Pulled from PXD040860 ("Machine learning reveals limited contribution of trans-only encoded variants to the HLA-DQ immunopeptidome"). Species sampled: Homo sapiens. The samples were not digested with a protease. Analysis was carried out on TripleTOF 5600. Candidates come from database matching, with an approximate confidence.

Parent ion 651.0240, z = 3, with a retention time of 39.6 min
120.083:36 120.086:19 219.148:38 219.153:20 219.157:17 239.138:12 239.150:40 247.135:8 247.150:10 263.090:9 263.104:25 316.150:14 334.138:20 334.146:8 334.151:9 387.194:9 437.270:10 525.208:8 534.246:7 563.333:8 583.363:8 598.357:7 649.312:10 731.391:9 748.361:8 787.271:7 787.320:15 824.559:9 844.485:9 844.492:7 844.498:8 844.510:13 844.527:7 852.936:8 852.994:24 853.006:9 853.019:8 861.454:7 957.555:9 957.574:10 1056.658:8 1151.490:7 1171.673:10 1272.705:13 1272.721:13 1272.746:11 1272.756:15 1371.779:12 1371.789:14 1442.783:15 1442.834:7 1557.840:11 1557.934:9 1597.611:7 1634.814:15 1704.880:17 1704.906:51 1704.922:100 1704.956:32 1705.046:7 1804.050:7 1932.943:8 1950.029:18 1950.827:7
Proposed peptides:
1. FVFDAVTDVIIKNNLKD: 99%
Modifications: none | Formula: C90H143N21O27 | Monoisotopic mass: 1950.0462 Da | Bond coverage: 10 of 16 | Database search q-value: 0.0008 | Order not shown by the fragments: F1-V2, K12-D17
Interpreted peaks:
immonium F	120.08
a2	219.15
b2	247.15
internal VTD	316.15
internal FDA	334.14
internal DAVT	387.19
y6	731.39
y7	844.49
y8	957.57
y9	1056.66
y10	1171.67
y11	1272.72
y12	1371.79
y13	1442.83
y14	1557.84
y15	1704.92